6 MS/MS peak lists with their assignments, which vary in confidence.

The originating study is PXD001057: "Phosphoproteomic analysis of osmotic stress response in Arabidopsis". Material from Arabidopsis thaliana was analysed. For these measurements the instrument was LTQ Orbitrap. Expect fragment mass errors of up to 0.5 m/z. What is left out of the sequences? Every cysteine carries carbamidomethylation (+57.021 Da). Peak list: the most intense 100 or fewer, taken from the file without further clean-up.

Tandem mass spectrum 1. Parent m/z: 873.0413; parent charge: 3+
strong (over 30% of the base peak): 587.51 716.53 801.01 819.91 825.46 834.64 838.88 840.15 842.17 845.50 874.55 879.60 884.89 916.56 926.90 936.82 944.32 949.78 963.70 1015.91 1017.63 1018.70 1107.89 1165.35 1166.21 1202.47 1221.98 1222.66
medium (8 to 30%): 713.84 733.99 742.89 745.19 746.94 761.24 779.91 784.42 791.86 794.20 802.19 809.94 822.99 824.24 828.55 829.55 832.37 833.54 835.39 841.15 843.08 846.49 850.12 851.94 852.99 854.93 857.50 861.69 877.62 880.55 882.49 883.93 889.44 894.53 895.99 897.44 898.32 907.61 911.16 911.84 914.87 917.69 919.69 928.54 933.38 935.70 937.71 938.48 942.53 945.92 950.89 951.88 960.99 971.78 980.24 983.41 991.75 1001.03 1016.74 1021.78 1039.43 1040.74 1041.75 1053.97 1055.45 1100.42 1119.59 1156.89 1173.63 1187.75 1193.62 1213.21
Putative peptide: DVGDCSSEGRAT[Phospho]DGLTAEEGELIR
Match probability: 50%
Also possible: DVGDCS[Phospho]SEGRATDGLTAEEGELIR, probability 30%; DVGDCSS[Phospho]EGRATDGLTAEEGELIR, probability 15%
Assigned peaks (first sequence): y5 = 587.51, y6 = 716.53, b15²⁺ = 801.01, b8-H2O = 832.37, precursor-H3PO4³⁺ = 840.15, y7 = 845.50, y7 iso1 = 846.49, y16²⁺ = 884.89, y8 = 916.56, y8 iso1 = 917.69, b19²⁺ = 1015.91, y9 = 1017.63, y9 iso1 = 1018.70, y11 = 1187.75, b23²⁺ = 1221.98

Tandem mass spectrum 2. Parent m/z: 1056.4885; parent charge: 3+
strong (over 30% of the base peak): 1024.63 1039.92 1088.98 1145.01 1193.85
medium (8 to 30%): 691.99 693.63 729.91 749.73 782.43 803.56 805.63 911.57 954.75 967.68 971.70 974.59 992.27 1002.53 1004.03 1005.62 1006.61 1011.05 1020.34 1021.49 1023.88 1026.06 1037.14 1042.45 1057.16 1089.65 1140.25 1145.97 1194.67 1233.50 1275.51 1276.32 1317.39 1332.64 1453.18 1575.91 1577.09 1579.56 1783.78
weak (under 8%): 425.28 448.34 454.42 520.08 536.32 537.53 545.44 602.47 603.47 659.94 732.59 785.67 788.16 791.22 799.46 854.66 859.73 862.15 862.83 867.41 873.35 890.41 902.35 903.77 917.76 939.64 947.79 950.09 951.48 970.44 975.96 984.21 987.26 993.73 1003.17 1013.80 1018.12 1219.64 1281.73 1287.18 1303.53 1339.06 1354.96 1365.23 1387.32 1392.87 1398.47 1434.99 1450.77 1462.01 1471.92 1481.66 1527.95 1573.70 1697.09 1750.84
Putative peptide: FVEENYPLPEQPEPLS[Phospho]EDDSVKELQR
Match probability: 55%
Also possible: FVEENYPLPEQPEPLSEDDS[Phospho]VKELQR, probability 45%
Assigned peaks (first sequence): y13-H3PO4²⁺ or y12²⁺ = 749.73, b6 = 782.43, y7 = 859.73, y15²⁺ = 911.57, y8 = 974.59, precursor-H3PO4³⁺ = 1023.88, y17²⁺ or b17²⁺ = 1039.92, y18²⁺ = 1088.98, y9 or b9 = 1089.65, y19²⁺ = 1145.01, y20²⁺ = 1193.85, y21²⁺ = 1275.51

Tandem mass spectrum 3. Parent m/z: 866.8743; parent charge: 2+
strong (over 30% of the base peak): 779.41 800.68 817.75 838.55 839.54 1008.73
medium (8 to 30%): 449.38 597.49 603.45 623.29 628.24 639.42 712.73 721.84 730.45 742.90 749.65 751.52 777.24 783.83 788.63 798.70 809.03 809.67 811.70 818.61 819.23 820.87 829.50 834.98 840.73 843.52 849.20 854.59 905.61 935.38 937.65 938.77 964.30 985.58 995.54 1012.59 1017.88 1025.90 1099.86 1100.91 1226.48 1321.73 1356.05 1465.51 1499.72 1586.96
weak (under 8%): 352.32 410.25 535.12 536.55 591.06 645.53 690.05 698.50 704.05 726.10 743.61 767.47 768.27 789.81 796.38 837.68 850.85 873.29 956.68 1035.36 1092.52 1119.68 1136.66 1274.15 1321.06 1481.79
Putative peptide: S[Phospho]ASSPSQAVSQSSSQSK
Match probability: 35%
Also possible: SASS[Phospho]PSQAVSQSSSQSK, probability 35%; SAS[Phospho]SPSQAVSQSSSQSK, probability 25%
Assigned peaks (first sequence): y4 = 449.38, y5 = 536.55, b6 = 597.49, y6 = 623.29, b8-H3PO4 = 698.50, y7 = 751.52, b8-NH3 = 779.41, y16²⁺ = 783.83, b8 = 796.38, precursor-H3PO4²⁺ = 817.75, y8 = 838.55, y8 iso1 = 839.54, y9 = 937.65, y10 = 1008.73, b11-H3PO4 = 1012.59, b11-H2O = 1092.52, y11-NH3 = 1119.68, y11 = 1136.66, b15-H2O = 1481.79, b15 = 1499.72

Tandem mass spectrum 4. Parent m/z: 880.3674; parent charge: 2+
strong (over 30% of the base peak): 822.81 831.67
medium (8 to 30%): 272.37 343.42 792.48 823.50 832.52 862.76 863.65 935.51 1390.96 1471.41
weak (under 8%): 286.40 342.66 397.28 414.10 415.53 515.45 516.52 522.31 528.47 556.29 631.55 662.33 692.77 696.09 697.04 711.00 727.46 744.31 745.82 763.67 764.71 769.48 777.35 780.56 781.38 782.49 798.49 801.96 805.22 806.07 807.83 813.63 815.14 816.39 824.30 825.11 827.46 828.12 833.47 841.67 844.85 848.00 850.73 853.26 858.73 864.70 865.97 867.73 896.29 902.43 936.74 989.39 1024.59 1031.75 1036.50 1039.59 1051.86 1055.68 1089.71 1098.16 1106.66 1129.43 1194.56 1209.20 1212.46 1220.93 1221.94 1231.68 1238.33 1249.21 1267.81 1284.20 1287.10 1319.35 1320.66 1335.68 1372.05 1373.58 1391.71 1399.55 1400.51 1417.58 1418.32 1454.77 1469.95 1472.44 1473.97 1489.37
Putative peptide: AS[Phospho]VSDNGNASDFTAAPR
Match probability: 65%
Also possible: ASVS[Phospho]DNGNASDFTAAPR, probability 30%
Assigned peaks (first sequence): y2 = 272.37, y3 = 343.42, y5 = 515.45, b6-H3PO4 = 556.29, y6 = 662.33, b8-H3PO4 = 727.46, y7 = 777.35, b9-H3PO4 = 798.49, precursor-H3PO4²⁺ = 831.67, y9 = 935.51, y10-H2O = 1031.75, y11 = 1106.66, y13 = 1335.68, b15-H3PO4 = 1390.96, b14-H2O = 1399.55, b14 = 1417.58

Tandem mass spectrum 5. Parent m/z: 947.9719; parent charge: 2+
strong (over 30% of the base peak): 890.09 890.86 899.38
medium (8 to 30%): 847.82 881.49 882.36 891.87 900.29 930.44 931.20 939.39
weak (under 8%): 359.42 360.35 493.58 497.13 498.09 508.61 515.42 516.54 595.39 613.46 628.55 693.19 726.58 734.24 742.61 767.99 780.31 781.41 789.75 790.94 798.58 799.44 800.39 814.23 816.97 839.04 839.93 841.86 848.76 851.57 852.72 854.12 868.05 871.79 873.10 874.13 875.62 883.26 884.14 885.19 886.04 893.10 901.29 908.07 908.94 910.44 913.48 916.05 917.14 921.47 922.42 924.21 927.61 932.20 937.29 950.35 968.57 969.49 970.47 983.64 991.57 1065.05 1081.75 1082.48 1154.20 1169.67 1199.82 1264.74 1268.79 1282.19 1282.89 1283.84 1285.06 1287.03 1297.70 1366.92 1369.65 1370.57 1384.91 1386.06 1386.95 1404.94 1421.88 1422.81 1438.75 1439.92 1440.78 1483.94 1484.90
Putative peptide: NSPIVSSEINKLSS[Phospho]PSR
Match probability: 95%
Mass error: +5.0 ppm
Assigned peaks: y3 = 359.42, y3 iso1 = 360.35, y5-H3PO4 = 515.42, y5 = 613.46, y6-H3PO4 = 628.55, y6 = 726.58, y13²⁺ = 742.61, y15-H3PO4²⁺ = 798.58, y15²⁺ = 847.82, y16-H2O²⁺ = 882.36, y16²⁺ = 890.86, precursor-H3PO4²⁺ = 899.38, b9 = 927.61, precursor-H2O²⁺ = 939.39, y8 = 968.57, y8 iso1 = 969.49, y9 = 1081.75, y11-H3PO4 = 1199.82, b12 = 1282.89, y12 = 1384.91

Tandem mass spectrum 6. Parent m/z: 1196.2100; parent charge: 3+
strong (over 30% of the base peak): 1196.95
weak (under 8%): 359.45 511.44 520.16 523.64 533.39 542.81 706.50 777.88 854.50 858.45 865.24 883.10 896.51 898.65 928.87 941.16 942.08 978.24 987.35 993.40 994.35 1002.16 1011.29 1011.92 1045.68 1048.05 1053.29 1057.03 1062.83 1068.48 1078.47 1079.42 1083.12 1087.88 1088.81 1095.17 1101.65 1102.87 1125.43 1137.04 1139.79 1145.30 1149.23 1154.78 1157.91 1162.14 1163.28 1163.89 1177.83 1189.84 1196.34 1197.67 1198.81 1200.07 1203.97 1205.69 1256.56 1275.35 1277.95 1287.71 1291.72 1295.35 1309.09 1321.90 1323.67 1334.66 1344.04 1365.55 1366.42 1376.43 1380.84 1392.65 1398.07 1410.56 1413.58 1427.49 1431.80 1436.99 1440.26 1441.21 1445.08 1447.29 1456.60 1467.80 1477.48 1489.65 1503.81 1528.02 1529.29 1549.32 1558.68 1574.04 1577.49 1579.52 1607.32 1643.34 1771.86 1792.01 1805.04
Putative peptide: unknown